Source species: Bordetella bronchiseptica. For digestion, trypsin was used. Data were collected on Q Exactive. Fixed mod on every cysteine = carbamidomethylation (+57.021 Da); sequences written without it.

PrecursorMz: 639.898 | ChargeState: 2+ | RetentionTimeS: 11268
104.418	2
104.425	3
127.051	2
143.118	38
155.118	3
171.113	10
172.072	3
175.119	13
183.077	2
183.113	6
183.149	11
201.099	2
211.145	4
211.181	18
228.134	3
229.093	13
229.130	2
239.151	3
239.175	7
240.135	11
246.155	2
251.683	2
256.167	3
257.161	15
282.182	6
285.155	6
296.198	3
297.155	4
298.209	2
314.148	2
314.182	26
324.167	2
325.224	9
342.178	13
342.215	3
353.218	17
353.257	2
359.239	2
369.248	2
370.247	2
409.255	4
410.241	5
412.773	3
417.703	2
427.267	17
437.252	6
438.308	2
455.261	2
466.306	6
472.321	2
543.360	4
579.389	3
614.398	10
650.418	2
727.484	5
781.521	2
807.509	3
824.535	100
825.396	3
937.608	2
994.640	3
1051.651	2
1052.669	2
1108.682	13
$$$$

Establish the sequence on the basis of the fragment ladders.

The precursor, m/z 639.898 with charge state 2+, has neutral mass 1277.781 Da.

y series (read from the C-terminus; start 19.018, water plus a proton):
y1 175.119: +156.101 = R
y2 246.155: +71.036 = A
y3 359.239: +113.084 = L/I
y4 472.321: +113.082 = L/I
y5 543.360: +71.039 = A
y6 614.398: +71.038 = A
y7 727.484: +113.086 = L/I
y8 824.535: +97.051 = P
y9 937.608: +113.073 = L/I
y10 994.640: +57.032 = G
y11 1051.651: +57.011 = G
y12 1108.682: +57.031 = G
Gap between the last y ion and the whole peptide (MH+): 170.11 = tentatively A + V, or G + L/I, order unknown

b series, N-terminal residue first, counted from a proton (1.007):
b2 171.113: +170.106 = tentatively A + V, or G + L/I, order unknown
b3 228.134: +57.021 = G
b4 285.155: +57.021 = G
b5 342.178: +57.023 = G
b6 455.261: +113.083 = L/I

Partial sequence: (170.106 Da)GGGLPLAALLAR. Read L as L or I.

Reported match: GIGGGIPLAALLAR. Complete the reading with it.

GI accounts for the 170.106 gap (calc. 170.106).
Calculated mass 1277.782 Da; observed 1277.781 Da.

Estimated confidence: 0.99
What each peak is: 143.12: a2 | 171.11: b2 | 172.07: int. GGG | 175.12: y1 | 183.15: int. IP-CO | 211.15: int. IP | 228.13: b3 | 229.13: y2-NH3 | 246.16: y2 | 256.17: int. LAA | 257.16: a4 | 282.18: int. PLA | 285.16: b4 | 298.21: int. ALL | 314.18: a5 | 324.17: b5-H2O | 342.18: b5 | 342.22: y3-NH3 | 353.22: int. PLAA | 359.24: y3 | 369.25: int. LAAL | 412.77: y8 2+ | 427.27: a6 | 437.25: b6-H2O | 455.26: b6 | 472.32: y4 | 543.36: y5 | 579.39: int. PLAALL | 614.40: y6 | 727.48: y7 | 807.51: y8-NH3 | 824.54: y8 | 937.61: y9 | 994.64: y10 | 1051.65: y11 | 1108.68: y12